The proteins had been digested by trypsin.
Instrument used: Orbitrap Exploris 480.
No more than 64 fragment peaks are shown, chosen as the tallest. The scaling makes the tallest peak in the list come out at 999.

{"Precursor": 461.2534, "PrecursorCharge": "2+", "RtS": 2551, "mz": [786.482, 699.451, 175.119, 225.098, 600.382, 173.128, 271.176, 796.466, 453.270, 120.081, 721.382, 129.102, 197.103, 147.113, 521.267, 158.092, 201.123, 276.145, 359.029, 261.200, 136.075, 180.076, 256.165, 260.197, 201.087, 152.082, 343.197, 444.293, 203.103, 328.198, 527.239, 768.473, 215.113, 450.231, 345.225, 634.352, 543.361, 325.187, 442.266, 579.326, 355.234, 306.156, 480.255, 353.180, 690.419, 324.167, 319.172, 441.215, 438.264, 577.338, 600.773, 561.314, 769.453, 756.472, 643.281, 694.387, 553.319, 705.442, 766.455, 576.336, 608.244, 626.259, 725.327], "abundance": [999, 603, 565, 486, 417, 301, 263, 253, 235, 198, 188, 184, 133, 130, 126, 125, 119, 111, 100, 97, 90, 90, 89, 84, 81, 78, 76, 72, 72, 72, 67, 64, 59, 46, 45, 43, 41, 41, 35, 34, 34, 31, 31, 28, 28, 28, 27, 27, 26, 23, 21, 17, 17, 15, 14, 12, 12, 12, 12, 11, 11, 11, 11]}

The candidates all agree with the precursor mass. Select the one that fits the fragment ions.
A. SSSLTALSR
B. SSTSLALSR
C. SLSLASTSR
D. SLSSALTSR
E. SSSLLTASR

C, sequence SLSLASTSR.

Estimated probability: 0.98
Ion assignments:
- y1-NH3, 158.092
- a2, 173.128
- y1, 175.119
- b2, 201.123
- y4, 450.231
- y5, 521.267
- y6, 634.352
- y7, 721.382